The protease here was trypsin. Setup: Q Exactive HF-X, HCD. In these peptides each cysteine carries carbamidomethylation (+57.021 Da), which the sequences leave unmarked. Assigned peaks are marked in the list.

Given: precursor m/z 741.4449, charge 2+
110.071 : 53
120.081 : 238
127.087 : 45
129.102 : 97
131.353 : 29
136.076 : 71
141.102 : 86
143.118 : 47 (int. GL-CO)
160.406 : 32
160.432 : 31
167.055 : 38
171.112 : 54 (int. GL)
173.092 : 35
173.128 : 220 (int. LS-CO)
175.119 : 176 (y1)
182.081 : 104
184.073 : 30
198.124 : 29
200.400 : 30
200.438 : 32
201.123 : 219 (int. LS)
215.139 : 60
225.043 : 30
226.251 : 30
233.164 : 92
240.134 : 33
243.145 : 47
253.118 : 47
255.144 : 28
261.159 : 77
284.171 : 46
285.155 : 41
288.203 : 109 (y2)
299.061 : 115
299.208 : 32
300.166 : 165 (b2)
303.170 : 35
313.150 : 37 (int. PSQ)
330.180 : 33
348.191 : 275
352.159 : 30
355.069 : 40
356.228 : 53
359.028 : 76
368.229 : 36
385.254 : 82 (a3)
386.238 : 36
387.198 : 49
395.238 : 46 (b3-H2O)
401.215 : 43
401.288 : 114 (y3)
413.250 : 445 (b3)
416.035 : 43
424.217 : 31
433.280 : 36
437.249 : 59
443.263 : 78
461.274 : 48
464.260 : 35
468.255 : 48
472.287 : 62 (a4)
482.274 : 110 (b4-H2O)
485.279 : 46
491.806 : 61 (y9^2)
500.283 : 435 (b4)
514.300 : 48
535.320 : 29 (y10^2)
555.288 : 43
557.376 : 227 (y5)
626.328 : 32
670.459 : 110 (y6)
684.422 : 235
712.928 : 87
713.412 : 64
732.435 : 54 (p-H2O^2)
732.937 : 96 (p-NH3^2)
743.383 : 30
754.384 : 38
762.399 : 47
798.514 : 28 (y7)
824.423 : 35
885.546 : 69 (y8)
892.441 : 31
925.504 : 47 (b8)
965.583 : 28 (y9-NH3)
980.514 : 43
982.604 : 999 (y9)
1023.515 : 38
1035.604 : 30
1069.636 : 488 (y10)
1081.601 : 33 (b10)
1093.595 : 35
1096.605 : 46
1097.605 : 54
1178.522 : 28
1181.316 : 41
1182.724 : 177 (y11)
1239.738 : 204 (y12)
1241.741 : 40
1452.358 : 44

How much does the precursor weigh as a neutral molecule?
Applying (m/z − 1.00728) × 2 yields 1480.875 Da.

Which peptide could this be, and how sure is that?
K[GG]GLSPSQIGVILR
Assignment confidence: 99%
Alternative assignments: none